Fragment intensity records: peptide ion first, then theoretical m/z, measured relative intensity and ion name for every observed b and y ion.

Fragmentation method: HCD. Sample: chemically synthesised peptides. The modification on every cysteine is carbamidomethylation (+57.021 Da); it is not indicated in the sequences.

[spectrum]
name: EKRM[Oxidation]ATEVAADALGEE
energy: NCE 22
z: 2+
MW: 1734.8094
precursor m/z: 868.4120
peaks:
148.0604 = 4 y1
277.1030 = 5 y2
334.1245 = 8 y3
414.2459 = 2 b3
447.2086 = 15 y4
516.7607 = 2 b9++
518.2457 = 23 y5
552.2793 = 2 b10++
561.2814 = 1 b4
609.7928 = 19 b11++
632.3185 = 3 b5
633.2726 = 8 y6
645.3113 = 51 b12++
701.8534 = 81 b13++
704.3098 = 7 y7
730.3641 = 34 b14++
733.3661 = 2 b6
775.3469 = 9 y8
794.8854 = 100 b15++
803.8907 = 10 y15++
862.4088 = 8 b7
874.4153 = 3 y9
961.4772 = 17 b8
1032.5143 = 13 b9
1103.5514 = 13 b10
1218.5784 = 18 b11
1289.6155 = 10 b12
1402.6995 = 4 b13
1459.7209 = 3 b14
1478.6792 = 2 y14

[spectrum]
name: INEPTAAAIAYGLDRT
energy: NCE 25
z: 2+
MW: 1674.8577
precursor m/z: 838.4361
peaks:
120.0655 = 1 y1
228.1343 = 66 b2
276.1666 = 10 y2
357.1768 = 75 b3
391.1936 = 12 y3
454.2296 = 2 b4
504.2776 = 7 y4
555.2773 = 4 b5
561.2991 = 47 y5
561.3011 = 47 y11++
626.3144 = 16 b6
660.3513 = 100 y13++
697.3515 = 20 b7
724.3624 = 45 y6
724.8726 = 26 y14++
768.3887 = 20 b8
778.9070 = 6 b15++
781.8941 = 5 y15++
795.3995 = 83 y7
881.4727 = 13 b9
908.4836 = 46 y8
952.5098 = 8 b10
979.5208 = 60 y9
1050.5579 = 48 y10
1115.5731 = 5 b11
1121.5950 = 19 y11
1172.5946 = 1 b12
1222.6426 = 12 y12
1285.6787 = 1 b13
1319.6954 = 95 y13
1448.7380 = 14 y14
1562.7809 = 2 y15

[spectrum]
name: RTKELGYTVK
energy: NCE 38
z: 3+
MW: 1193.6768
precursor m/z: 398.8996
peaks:
147.1128 = 100 y1
193.6292 = 3 b3++
246.1812 = 55 y2
258.1505 = 76 b4++
258.1561 = 76 b2
314.6925 = 7 b5++
343.2032 = 4 b6++
347.2289 = 41 y3
386.2510 = 87 b3
424.7349 = 4 b7++
510.2922 = 14 y4
515.2936 = 71 b4
567.3137 = 53 y5
628.3777 = 10 b5
680.3978 = 14 y6
685.3992 = 26 b6
809.4404 = 3 y7
848.4625 = 7 b7
949.5101 = 3 b8

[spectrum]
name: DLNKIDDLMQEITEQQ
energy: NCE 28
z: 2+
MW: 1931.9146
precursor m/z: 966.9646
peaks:
147.0764 = 100 y1
229.1183 = 16 b2
275.1350 = 38 y2
404.1776 = 8 y3
471.2562 = 10 b4
505.2253 = 27 y4
584.3402 = 23 b5
658.3135 = 20 b11++
699.3672 = 23 b6
814.3941 = 21 b7
875.4105 = 13 y7
927.4782 = 31 b8
1186.5773 = 19 b10
1315.6199 = 17 b11
1428.7039 = 17 b12

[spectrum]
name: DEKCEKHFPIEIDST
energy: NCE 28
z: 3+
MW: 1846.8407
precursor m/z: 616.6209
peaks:
120.0655 = 62 y1
207.0975 = 50 y2
245.0768 = 4 b2
322.1245 = 5 y3
373.1718 = 2 b3
435.2086 = 2 y4
464.2031 = 4 b7++
533.2025 = 3 b4
537.7373 = 32 b8++
564.2512 = 1 y5
586.2637 = 5 b9++
642.8057 = 24 b10++
662.2450 = 5 b5
677.3352 = 1 y6
707.3270 = 76 b11++
763.8690 = 54 b12++
774.3880 = 2 y7
790.3400 = 4 b6
802.3929 = 2 y13++
821.3825 = 100 b13++
864.8985 = 37 b14++
927.3989 = 2 b7
1074.4673 = 7 b8
1284.6041 = 1 b10

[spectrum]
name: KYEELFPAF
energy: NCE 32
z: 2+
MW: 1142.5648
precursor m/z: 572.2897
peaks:
166.0863 = 54 y1
237.1234 = 10 y2
292.1656 = 4 b2
334.1761 = 54 y3
421.2082 = 4 b3
481.2445 = 7 y4
550.2507 = 8 b4
663.3348 = 37 b5
810.4033 = 100 b6
978.4931 = 18 b8

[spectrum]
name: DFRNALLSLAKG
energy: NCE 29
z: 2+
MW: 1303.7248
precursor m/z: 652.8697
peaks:
204.1343 = 61 y2
263.1026 = 1 b2
275.1714 = 28 y3
359.1876 = 2 b6++
388.2554 = 7 y4
415.7296 = 4 b7++
419.2037 = 3 b3
459.2456 = 14 b8++
475.2875 = 12 y5
515.7877 = 5 b9++
521.8220 = 1 y10++
533.2466 = 1 b4
551.3062 = 4 b10++
588.3715 = 4 y6
595.3562 = 100 y11++
604.2838 = 3 b5
615.3537 = 3 b11++
701.4556 = 2 y7
717.3679 = 12 b6
772.4927 = 1 y8
830.4519 = 20 b7
886.5356 = 1 y9
917.4839 = 26 b8
1030.5680 = 36 b9
1101.6051 = 83 b10

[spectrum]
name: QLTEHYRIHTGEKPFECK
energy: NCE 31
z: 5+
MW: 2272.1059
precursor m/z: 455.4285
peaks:
147.1128 = 24 y1
270.1389 = 3 y6+++
307.1435 = 62 y2
340.6573 = 100 y5++
365.8428 = 9 y9+++
404.7047 = 14 y6++
411.5291 = 4 y10+++
427.2229 = 4 b10+++
436.1860 = 23 y3
446.2301 = 9 b11+++
449.2238 = 19 y11+++
472.2402 = 4 b4
497.7368 = 47 y8++
501.2575 = 11 y12+++
548.2606 = 37 y9++
555.6119 = 34 y13+++
583.2545 = 36 y4
601.2983 = 43 y14+++
644.3124 = 12 y15+++
673.3321 = 5 y11++
677.9950 = 9 y16+++
680.3073 = 68 y5
994.4662 = 5 y8

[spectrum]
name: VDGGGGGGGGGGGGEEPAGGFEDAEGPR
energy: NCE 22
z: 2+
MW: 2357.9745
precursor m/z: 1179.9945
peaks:
175.1190 = 3 y1
272.1717 = 9 y2
329.1932 = 43 y3
443.1885 = 1 b6
458.2358 = 9 y4
500.2100 = 3 b7
529.2729 = 20 y5
557.2314 = 5 b8
614.2529 = 5 b9
644.2998 = 13 y6
671.2744 = 6 b10
728.2958 = 6 b11
773.3424 = 12 y7
785.3173 = 7 b12
842.3387 = 6 b13
899.3602 = 4 b14
901.8824 = 2 y20++
920.4108 = 6 y8
930.3932 = 5 y21++
958.9039 = 11 y22++
977.4323 = 11 y9
987.4146 = 12 y23++
1015.9254 = 11 y24++
1028.4028 = 22 b15
1034.4537 = 34 y10
1044.4362 = 8 y25++
1072.9468 = 42 y26++
1105.4908 = 4 y11
1130.4603 = 8 y27++
1157.4454 = 77 b16
1202.5437 = 100 y12
1254.4982 = 2 b17
1325.5353 = 15 b18
1331.5862 = 18 y13
1382.5568 = 6 b19
1439.5782 = 3 b20
1460.6288 = 3 y14
1517.6503 = 6 y15
1574.6718 = 5 y16
1586.6466 = 3 b21
1631.6932 = 6 y17
1688.7147 = 5 y18
1715.6892 = 4 b22
1745.7362 = 4 y19
1802.7576 = 4 y20
1830.7162 = 5 b23
1859.7791 = 3 y21
1901.7533 = 2 b24

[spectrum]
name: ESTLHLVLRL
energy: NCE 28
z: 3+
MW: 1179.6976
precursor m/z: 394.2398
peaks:
132.1019 = 1 y1
217.0819 = 2 b2
288.2030 = 14 y2
375.7529 = 100 y6++
401.2871 = 45 y3
432.2949 = 33 y7++
482.8188 = 18 y8++
500.3555 = 53 y4
526.3348 = 15 y9++
613.4396 = 67 y5
750.4985 = 20 y6
863.5825 = 2 y7

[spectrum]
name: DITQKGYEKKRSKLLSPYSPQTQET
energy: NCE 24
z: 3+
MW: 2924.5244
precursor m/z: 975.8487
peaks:
229.1183 = 8 b2
249.1081 = 7 y2
377.1667 = 9 y3
478.2144 = 17 y4
703.3257 = 63 y6
781.9361 = 12 b13++
790.3577 = 15 y7
838.4781 = 13 b14++
895.0201 = 71 b15++
932.0021 = 14 y16++
938.5362 = 83 b16++
996.0496 = 10 y17++
1050.4739 = 23 y9
1068.5942 = 36 b18++
1112.1102 = 100 b19++
1137.5059 = 18 y10
1170.6133 = 46 y20++
1224.6659 = 46 b21++
1234.6608 = 15 y21++
1275.1897 = 21 b22++
1339.2190 = 15 b23++

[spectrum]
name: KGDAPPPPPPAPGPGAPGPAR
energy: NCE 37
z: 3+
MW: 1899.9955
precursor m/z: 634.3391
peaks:
172.1080 = 6 y3++
175.1190 = 14 y1
186.1237 = 8 b2
235.1239 = 14 b5++
283.6503 = 100 b6++
332.1767 = 83 b7++
361.7008 = 36 y8++
372.1878 = 14 b4
380.7030 = 24 b8++
429.2294 = 7 b9++
438.7379 = 26 y10++
469.2405 = 84 b5
497.2831 = 84 y5
566.2933 = 22 b6
568.3202 = 13 y6
571.3093 = 8 y13++
625.3416 = 25 y7
663.3461 = 12 b7
722.3944 = 27 y8
760.3988 = 7 b8
779.4158 = 37 y9
876.4686 = 76 y10
947.5057 = 10 y11
1025.5415 = 21 b11
1044.5585 = 31 y12
1141.6113 = 23 y13